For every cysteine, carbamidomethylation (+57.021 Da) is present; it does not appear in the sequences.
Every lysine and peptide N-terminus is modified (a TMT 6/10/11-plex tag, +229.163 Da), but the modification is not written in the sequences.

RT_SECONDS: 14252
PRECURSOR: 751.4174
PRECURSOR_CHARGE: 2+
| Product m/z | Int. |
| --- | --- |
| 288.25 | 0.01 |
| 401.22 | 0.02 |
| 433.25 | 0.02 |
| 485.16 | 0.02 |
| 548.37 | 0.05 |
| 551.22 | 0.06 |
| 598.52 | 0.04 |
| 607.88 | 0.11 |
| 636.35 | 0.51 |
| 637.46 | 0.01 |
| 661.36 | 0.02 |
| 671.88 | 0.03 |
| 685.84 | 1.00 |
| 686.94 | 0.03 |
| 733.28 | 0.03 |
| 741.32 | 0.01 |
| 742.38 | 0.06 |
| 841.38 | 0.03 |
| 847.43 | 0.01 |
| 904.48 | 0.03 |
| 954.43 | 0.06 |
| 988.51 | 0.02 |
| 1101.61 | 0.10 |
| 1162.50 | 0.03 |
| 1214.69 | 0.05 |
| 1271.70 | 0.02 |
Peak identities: y3 +GVL at 288.25, y4 +I at 401.22, b8 at 988.51, b9 +I at 1101.61, b10 +I at 1214.69, b10++ at 607.88, b11 +G at 1271.70, parent-H2O++ at 742.38
Top candidate: GLGTDEDAIIGVL
Probability correct: 90%
Mods: only the fixed ones
Share of listed intensity explained: 17%
Protein: Annexin A4 (Anxa4, P55260)
Organism: Rattus norvegicus
Neutral mass: 1500.820 Da
Peptide ends: one end was not made by the enzyme
Residues whose order the peaks leave open: G1-A8, V12-L13

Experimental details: Sample species: Rattus norvegicus. Sample conditions: strain: Han Wistar (RjHan:WI); time: 12 weeks on diet; diet: CDAA and CSAA animals mixed in one TMT plex. The digest was prepared with trypsin. Fragment spectra were generated by CID and measured on Orbitrap Fusion Lumos. Fragments were measured at unit resolution, so match them within 0.5 m/z.